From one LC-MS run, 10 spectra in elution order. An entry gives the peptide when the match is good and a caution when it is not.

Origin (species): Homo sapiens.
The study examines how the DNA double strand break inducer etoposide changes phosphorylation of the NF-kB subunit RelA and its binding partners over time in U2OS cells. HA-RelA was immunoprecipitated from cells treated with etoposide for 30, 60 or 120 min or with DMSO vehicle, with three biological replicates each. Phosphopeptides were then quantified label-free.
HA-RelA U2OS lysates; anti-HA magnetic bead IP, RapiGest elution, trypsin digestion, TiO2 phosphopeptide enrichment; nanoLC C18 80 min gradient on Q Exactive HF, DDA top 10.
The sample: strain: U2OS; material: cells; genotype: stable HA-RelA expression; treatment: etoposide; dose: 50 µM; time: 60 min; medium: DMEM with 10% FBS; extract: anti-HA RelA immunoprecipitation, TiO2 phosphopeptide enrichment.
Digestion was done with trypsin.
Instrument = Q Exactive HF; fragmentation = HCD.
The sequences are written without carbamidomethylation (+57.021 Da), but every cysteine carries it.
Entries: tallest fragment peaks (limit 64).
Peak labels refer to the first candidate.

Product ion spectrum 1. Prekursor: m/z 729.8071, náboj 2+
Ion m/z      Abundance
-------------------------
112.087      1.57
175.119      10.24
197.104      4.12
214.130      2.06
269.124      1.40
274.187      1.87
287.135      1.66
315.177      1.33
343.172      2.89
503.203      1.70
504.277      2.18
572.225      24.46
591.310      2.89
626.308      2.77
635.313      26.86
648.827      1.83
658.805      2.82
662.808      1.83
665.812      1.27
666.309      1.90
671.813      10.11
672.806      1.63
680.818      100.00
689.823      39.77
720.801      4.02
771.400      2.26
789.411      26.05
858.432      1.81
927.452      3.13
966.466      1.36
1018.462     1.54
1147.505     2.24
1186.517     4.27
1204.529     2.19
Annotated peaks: y1+ +R (175.119), y4+ +SLE (504.277), y5+ +S (591.310), y7+ +PT (789.411), b2+ +GR (214.130), b3+ +E (343.172), b4+ +C (503.203), y2-NH3+ (287.135), y7-H2O+ (771.400), y8-H3PO4+ (858.432), y9-H3PO4+ (1018.462), y10-H3PO4+ (1147.505), b2-NH3+ (197.104), b5-H3PO4+ (572.225), b11-H3PO4+ (1186.517), a3+ (315.177), prec-H3PO4++ (680.818), prec-H2O++ (720.801), immonium R-NH3 (112.087)
Possible identities:
1. GRECS(+79.97)PTSSLER	near certain, 99%
Calculated mass: 1457.5970 Da; Mass error: +1.8 ppm; Intensity explained: 66%; Backbone bonds with an ion: 7 of 11; Protein: PHD and RING finger domain-containing protein 1 (PHRF1, Q9P1Y6)

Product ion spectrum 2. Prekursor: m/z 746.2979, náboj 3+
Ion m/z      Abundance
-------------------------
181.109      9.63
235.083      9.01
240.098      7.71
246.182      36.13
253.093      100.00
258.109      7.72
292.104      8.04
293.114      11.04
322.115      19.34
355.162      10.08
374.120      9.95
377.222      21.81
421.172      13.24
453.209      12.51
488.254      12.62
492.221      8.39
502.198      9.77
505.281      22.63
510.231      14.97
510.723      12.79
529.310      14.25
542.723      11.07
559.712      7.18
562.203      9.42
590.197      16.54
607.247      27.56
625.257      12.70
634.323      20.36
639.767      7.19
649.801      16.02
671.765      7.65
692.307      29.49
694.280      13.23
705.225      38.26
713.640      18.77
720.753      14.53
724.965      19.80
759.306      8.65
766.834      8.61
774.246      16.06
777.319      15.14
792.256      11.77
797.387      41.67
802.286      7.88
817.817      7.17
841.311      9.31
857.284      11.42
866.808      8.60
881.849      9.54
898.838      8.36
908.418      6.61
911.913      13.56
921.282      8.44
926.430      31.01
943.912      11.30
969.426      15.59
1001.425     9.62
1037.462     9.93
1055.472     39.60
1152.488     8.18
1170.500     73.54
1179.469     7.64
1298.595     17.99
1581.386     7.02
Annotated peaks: y2+ +VK (246.182), y3+ +M (377.222), y4+ +Q (505.281), y5+ +E (634.323), y6+ +Y (797.387), y7+ +E (926.430), y8+ +E (1055.472), y9+ +D (1170.500), y10+ +K (1298.595), y10++ (649.801), y12++ +SM(+15.99) (766.834), b2+ +HD (253.093), b5+ +S(+79.97)GL (590.197), b6+ +D (705.225), b7+ +S (792.256), b12++ (720.753), b13++ +Y (802.286), b14++ +E (866.808), y4-NH3+ (488.254), y7-H2O+ (908.418), y8-H2O+ (1037.462), y9-H2O+ (1152.488), y16-H3PO4++ (943.912), y17-H3PO4++ (1001.425), b2-H2O+ (235.083), b3-H3PO4+ (322.115), b5-H3PO4+ (492.221), b6-H3PO4+ (607.247), b7-H3PO4+ (694.280), b7-H2O+ (774.246), b8-H3PO4+ (841.311), b8-H2O+ (921.282), b10-H3PO4++ (542.723), b12-H3PO4++ (671.765), b14-H3PO4++ (817.817), b15-H3PO4++ (881.849), a5+ (562.203), prec-H3PO4+++ (713.640), prec-CH4SO+++ (724.965), int(EQ-H2O) (240.098), int(EQ) (258.109), int(EY) (293.114), int(DEE) (374.120), int(YEQ) (421.172)
Possible identities:
1. HDS(+79.97)GLDSM(+15.99)KDEEYEQMVK	near certain, 98%
Calculated mass: 2235.8701 Da; Mass error: +0.8 ppm; Intensity explained: 78%; Backbone bonds with an ion: 13 of 17; Protein: NF-kappa-B inhibitor alpha (NFKBIA, P25963)

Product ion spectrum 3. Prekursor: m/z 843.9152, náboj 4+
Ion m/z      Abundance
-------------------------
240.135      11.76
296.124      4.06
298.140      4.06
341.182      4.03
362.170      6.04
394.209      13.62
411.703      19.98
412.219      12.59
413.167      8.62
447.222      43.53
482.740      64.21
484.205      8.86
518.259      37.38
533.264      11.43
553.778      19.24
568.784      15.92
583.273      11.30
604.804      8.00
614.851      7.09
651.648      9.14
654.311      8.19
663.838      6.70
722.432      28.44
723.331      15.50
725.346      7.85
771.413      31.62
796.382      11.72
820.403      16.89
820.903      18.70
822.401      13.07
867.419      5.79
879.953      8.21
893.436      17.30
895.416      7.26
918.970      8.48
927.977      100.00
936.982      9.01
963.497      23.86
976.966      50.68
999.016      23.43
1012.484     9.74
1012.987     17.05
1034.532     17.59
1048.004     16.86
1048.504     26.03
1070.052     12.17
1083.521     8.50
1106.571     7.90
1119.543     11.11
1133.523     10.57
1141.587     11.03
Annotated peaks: y6+ (722.432), y11++ (663.838), y14++ +PSE (820.403), y17++ +PSE (976.966), y17+++ (651.648), y18++ +A (1012.484), y19++ +A (1048.004), y20++ +A (1083.521), b4+ (341.182), b5+ +A (412.219), b10+ (895.416), y11-H3PO4++ (614.851), y14-H3PO4++ (771.413), y17-H3PO4++ (927.977), y18-H3PO4++ (963.497), y19-H3PO4++ (999.016), y20-H3PO4++ (1034.532), y21-H3PO4++ (1070.052), b5-H2O+ (394.209), a10+ (867.419), int(APA) (240.135), int(PAE) (298.140), int(PAED) (413.167), int(PAEDA) (484.205), int(PAEDAV) (583.273), y14++ M+1 (820.903), y18++ M+1 (1012.987), y19++ M+1 (1048.504)
Possible identities:
1. TAPAAPAEDAVAAAAAAPSEPSEPSRPS(+79.97)PQPKPR	likely, 75%
2. TAPAAPAEDAVAAAAAAPSEPSEPS(+79.97)RPSPQPKPR	long shot, 15%
Protein: Pleckstrin homology-like domain family A member 2 (PHLDA2, Q53GA4)

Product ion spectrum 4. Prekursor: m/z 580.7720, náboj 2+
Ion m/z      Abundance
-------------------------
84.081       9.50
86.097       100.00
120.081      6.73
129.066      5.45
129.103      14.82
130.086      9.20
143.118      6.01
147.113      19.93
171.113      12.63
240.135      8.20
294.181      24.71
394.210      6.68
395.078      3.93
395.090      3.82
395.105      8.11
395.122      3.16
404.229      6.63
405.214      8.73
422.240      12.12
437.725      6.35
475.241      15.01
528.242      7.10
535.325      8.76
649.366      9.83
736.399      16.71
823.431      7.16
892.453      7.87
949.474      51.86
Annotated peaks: y1+ +K (147.113), y2+ +F (294.181), y3+ +Q (422.240), y4+ +L (535.325), y5+ +N (649.366), y6+ +S (736.399), y7+ +S (823.431), b2+ +LG (171.113), y1-H2O+ (129.103), y1-NH3+ (130.086), y3-H2O+ (404.229), y3-NH3+ (405.214), y8-H3PO4+ (892.453), y9-H3PO4+ (949.474), y9-H3PO4++ (475.241), b3-H3PO4+ (240.135), b6-H3PO4+ (528.242), a2+ (143.118), immonium K-NH3 (84.081), immonium L/I (86.097), immonium F (120.081)
Possible identities:
1. LGS(+79.97)SSNLQFK	near certain, 98%
Calculated mass: 1159.5275 Da; Mass error: +1.7 ppm; Intensity explained: 91%; Backbone bonds with an ion: 8 of 9; Protein: Disks large homolog 5 (DLG5, Q8TDM6)

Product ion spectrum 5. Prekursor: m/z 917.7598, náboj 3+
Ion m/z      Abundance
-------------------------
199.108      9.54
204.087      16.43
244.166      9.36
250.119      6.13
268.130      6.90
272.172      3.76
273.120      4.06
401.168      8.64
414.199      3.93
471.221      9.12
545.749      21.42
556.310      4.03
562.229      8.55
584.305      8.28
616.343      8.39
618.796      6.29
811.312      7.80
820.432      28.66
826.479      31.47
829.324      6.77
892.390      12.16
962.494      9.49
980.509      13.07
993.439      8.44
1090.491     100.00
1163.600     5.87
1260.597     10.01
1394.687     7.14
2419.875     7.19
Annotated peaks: y2+ +PK (244.166), y8+ (892.390), y9+ +T (993.439), y10+ +P (1090.491), y10++ (545.749), y12+ +GI (1260.597), b5-H2O+ (562.229), b11-H3PO4+ (980.509), int(PT) (199.108), int(SQG) (273.120), int(PTSD) (401.168), int(PTSQ) (414.199), int(PTSQG) (471.221), int(PTSQGI) (584.305)
Possible identities:
1. TLS(+79.97)PTPASATAPTSQGIPTSDEESTPK	toss-up, 40%
2. TLSPT(+79.97)PASATAPTSQGIPTSDEESTPK	long shot, 10%
3. T(+79.97)LSPTPASATAPTSQGIPTSDEESTPK	long shot, 5%

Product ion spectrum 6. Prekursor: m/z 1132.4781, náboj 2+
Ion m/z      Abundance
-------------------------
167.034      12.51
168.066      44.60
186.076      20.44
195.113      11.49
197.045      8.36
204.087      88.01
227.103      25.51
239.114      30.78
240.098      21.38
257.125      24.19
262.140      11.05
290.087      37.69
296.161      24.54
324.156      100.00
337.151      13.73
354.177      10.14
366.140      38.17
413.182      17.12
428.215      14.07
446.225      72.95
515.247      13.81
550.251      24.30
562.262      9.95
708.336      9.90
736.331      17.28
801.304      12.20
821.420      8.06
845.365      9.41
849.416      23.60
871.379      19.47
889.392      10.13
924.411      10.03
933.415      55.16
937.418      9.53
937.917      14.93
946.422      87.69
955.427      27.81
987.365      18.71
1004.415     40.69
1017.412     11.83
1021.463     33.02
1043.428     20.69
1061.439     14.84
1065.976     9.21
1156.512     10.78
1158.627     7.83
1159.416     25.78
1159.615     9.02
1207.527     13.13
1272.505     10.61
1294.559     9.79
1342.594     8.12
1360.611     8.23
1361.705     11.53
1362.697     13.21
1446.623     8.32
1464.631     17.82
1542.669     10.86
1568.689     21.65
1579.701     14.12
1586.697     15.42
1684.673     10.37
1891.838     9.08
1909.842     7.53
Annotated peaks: y2+ +DK (262.140), y4+ +PS (446.225), y7+ +STS(+79.97) (801.304), y9+ +GE (987.365), y11+ +GD (1159.416), y12+ +I (1272.505), y15+ +PEW (1684.673), y18++ +PPE (1004.415), b2+ +QQ (257.125), b3+ +P (354.177), y4-H2O+ (428.215), y5-H3PO4+ (515.247), y9-H3PO4+ (889.392), y11-H3PO4+ (1061.439), y13-H3PO4+ (1360.611), y15-H3PO4+ (1586.697), y18-H3PO4+ (1909.842), y18-H3PO4++ (955.427), b2-H2O+ (239.114), b2-NH3+ (240.098), b3-NH3+ (337.151), b5-H2O+ (562.262), b13-NH3+ (1446.623), int(PPE) (324.156), int(PEW) (413.182), int(PPEPE) (550.251), int(PPEPEW) (736.331)
Possible identities:
1. QQPPEPEWIGDGESTS(+79.97)PSDK	very likely, 95%
Calculated mass: 2262.9318 Da; Mass error: +4.3 ppm; Intensity explained: 43%; Backbone bonds with an ion: 9 of 19; Protein: ATP-binding cassette sub-family F member 1 (ABCF1, Q8NE71)

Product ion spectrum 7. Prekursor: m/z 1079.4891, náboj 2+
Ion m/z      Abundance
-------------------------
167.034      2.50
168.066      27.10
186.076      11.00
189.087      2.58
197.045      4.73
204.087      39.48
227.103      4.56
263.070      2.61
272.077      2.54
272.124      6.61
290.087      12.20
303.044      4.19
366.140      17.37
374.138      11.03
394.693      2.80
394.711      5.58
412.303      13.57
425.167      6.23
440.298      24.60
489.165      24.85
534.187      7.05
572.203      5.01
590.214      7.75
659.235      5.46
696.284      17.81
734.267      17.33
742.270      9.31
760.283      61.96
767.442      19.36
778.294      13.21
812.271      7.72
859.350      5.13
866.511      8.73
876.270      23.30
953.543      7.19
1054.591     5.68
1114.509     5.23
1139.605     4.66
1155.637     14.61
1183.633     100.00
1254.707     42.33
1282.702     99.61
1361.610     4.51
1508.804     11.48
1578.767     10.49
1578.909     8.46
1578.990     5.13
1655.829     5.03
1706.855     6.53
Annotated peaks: y7+ (876.270), b4+ (440.298), b7+ +PTE (767.442), b8+ +V (866.511), b9+ +S (953.543), b10+ +T (1054.591), b11+ +E (1183.633), b12+ +V (1282.702), b14+ +PE (1508.804), b15+ +M(+15.99) (1655.829), y2-H2O+ (189.087), y7-H3PO4+ (778.294), y7-CH4SO+ (812.271), b16-CH4SO+ (1706.855), a4+ (412.303), a11+ (1155.637), a12+ (1254.707), int(PE) (227.103), int(M(+15.99)D) (263.070), int(PEM(+15.99)) (374.138), int(PEM(+15.99)D) (489.165)
Possible identities:
1. RLAVPTEVSTEVPEM(+15.99)DT(+79.97)ST	toss-up, 50%
2. RLAVPTEVSTEVPEM(+15.99)DTS(+79.97)T	toss-up, 45%
Protein: Zinc finger protein 593 (ZNF593, O00488)

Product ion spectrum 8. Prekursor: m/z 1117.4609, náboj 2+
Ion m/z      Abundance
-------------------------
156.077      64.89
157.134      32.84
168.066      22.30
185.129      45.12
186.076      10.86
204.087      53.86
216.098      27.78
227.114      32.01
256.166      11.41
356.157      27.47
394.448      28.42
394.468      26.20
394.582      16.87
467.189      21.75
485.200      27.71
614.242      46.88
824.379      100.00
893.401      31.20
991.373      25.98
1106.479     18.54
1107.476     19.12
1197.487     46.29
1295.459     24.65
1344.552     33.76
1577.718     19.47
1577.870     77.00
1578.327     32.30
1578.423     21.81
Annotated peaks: y1+ +H (156.077), y2+ +A (227.114), y3+ +E (356.157), y4+ +E (485.200), y5+ +E (614.242), y7+ +PI (824.379), y8+ +S(+79.97) (991.373), y11+ +SGC (1295.459), b2+ +AL (185.129), b3+ +A (256.166), y4-H2O+ (467.189), y8-H3PO4+ (893.401), y11-H3PO4+ (1197.487), y12-H3PO4+ (1344.552), a2+ (157.134), int(NT) (216.098)
Possible identities:
1. ALASNTSFFSGCS(+79.97)PIEEEAH	near certain, 99%
Calculated mass: 2232.9035 Da; Mass error: +1.7 ppm; Intensity explained: 63%; Backbone bonds with an ion: 10 of 19

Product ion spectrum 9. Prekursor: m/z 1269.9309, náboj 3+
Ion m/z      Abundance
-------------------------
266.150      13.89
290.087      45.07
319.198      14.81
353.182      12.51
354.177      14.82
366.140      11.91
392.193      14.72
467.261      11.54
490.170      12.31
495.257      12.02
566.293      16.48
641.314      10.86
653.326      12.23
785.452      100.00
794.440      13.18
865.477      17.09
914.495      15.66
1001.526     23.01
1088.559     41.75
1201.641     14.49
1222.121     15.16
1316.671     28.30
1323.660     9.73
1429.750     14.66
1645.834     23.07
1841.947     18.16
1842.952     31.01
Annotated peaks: y3+ +TAK (319.198), y7+ (785.452), y8+ +E (914.495), y9+ +S (1001.526), y10+ +S (1088.559), y11+ +L (1201.641), y12+ +D (1316.671), y13+ +L (1429.750), y15+ +SE (1645.834), y17+ +PV (1841.947), b9+ (794.440), b10+ +A (865.477), int(PPA) (266.150), int(SPPA) (353.182), int(PQQ) (354.177), int(PQQL) (467.261), int(PS(+79.97)PQ) (490.170), int(PPASAA) (495.257), int(PVSELD) (641.314), y17+ M+1 (1842.952)
Possible identities:
1. LVSPPASAAASS(+79.97)PSSSPS(+79.97)PQPVSELDLSSEPQQLTAK	long shot, 20%
2. LVSPPASAAASSPSSS(+79.97)PS(+79.97)PQPVSELDLSSEPQQLTAK	long shot, 20%
3. LVSPPASAAASS(+79.97)PSSS(+79.97)PSPQPVSELDLSSEPQQLTAK	long shot, 15%

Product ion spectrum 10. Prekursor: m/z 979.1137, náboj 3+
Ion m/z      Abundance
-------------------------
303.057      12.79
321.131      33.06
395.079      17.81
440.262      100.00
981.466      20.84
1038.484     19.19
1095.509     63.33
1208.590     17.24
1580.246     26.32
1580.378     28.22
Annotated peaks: y4+ (440.262), y9+ (981.466), y10+ +G (1038.484), y11+ +G (1095.509), y12+ +L (1208.590)
Possible identities:
1. ADSTY(+79.97)GSSSLTYTLSLLGGPEAEDPAPR	long shot, 10%
2. ADSTYGSSSLTY(+79.97)TLSLLGGPEAEDPAPR	long shot, 10%
3. ADSTYGSSSLTYTLS(+79.97)LLGGPEAEDPAPR	long shot, 10%
4. ADS(+79.97)TYGSSSLTYTLSLLGGPEAEDPAPR	long shot, 5%